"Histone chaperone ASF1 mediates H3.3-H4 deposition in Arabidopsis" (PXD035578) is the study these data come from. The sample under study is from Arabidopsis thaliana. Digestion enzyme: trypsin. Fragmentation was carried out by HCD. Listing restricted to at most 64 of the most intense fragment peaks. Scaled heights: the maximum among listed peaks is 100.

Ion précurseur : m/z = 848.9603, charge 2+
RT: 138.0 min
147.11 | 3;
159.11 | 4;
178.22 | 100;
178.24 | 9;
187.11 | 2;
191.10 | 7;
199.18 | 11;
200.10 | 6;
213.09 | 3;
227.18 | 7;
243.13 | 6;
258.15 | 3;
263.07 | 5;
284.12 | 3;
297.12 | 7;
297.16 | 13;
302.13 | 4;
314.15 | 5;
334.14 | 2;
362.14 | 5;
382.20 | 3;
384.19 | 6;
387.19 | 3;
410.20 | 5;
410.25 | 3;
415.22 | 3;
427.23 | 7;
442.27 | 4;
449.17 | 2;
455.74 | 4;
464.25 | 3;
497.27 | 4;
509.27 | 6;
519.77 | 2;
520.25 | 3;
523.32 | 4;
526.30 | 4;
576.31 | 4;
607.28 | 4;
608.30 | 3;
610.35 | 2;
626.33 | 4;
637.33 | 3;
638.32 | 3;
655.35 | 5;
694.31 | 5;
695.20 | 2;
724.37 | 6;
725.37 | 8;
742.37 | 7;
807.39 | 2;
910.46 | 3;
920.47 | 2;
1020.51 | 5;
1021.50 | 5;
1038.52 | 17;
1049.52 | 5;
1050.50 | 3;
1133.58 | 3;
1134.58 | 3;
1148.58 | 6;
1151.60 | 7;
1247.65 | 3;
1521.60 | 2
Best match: QANLVESPAQLLLETA
Match confidence: near certain
Modifications: none; Calculated mass: 1695.9043 Da; Precursor mass error: +1.0 ppm; Explained intensity: 34%; Cleavages seen: 10 of 15; Neutral mass: 1695.906 Da; Peptide ends: one end was not made by the enzyme; Order not shown by the fragments: Q1-A2, P8-A9, L12-E14, T15-A16
Labelled peaks:
147.11 | 3 [?];
159.11 | 4 [?];
178.22 | 100 [?];
178.24 | 9 [?];
187.11 | 2 [?];
191.10 | 7 [y2];
199.18 | 11 [?];
200.10 | 6 [b2];
213.09 | 3 [?];
227.18 | 7 [?];
243.13 | 6 [?];
258.15 | 3 [?];
263.07 | 5 [?];
284.12 | 3 [?];
297.12 | 7 [b3-NH3];
297.16 | 13 [internal-PAQ];
302.13 | 4 [y3-H2O];
314.15 | 5 [b3];
334.14 | 2 [?];
362.14 | 5 [?];
382.20 | 3 [?];
384.19 | 6 [internal-SPAQ];
387.19 | 3 [?];
410.20 | 5 [b4-NH3];
410.25 | 3 [?];
415.22 | 3 [y4-H2O];
427.23 | 7 [b4];
442.27 | 4 [?];
449.17 | 2 [?];
455.74 | 4 [?];
464.25 | 3 [?];
497.27 | 4 [?];
509.27 | 6 [b5-NH3];
519.77 | 2 [?];
520.25 | 3 [?];
523.32 | 4 [internal-PAQLL];
526.30 | 4 [b5];
576.31 | 4 [?];
607.28 | 4 [?];
608.30 | 3 [?];
610.35 | 2 [?];
626.33 | 4 [?];
637.33 | 3 [b6-H2O];
638.32 | 3 [?];
655.35 | 5 [b6];
694.31 | 5 [?];
695.20 | 2 [?];
724.37 | 6 [?];
725.37 | 8 [?];
742.37 | 7 [b7];
807.39 | 2 [?];
910.46 | 3 [b9];
920.47 | 2 [?];
1020.51 | 5 [b10-H2O];
1021.50 | 5 [b10-NH3];
1038.52 | 17 [b10];
1049.52 | 5 [?];
1050.50 | 3 [?];
1133.58 | 3 [?];
1134.58 | 3 [b11-NH3];
1148.58 | 6 [?];
1151.60 | 7 [b11];
1247.65 | 3 [b12-NH3];
1521.60 | 2 [?]